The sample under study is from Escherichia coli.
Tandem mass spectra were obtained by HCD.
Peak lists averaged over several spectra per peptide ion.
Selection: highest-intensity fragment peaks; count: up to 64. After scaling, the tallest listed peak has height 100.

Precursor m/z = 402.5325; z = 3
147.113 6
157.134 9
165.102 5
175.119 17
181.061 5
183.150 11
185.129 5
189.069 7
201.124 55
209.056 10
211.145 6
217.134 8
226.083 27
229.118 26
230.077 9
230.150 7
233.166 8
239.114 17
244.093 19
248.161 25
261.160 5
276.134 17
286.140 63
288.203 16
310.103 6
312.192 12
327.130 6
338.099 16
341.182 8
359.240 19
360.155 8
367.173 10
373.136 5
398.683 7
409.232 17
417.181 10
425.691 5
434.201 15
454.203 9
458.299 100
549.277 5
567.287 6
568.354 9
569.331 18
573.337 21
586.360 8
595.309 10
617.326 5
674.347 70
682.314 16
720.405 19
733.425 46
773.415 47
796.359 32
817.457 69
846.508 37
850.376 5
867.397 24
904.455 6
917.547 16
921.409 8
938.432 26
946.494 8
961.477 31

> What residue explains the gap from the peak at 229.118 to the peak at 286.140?
Observed difference: 57.022. Matching residue: glycine (G). Residue mass: 57.021.

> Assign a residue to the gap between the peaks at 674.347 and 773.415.
The gap is 99.068, which matches valine (V), residue mass 99.068.

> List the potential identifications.
DLGM[+15.9949]VGAEELR
How sure: confident
Runners-up: n/a

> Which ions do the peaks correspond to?
175.119 = y1; 201.124 = a2; 229.118 = b2; 286.140 = b3; 288.203 = y2; 617.326 = y5; 674.347 = y6; 773.415 = y7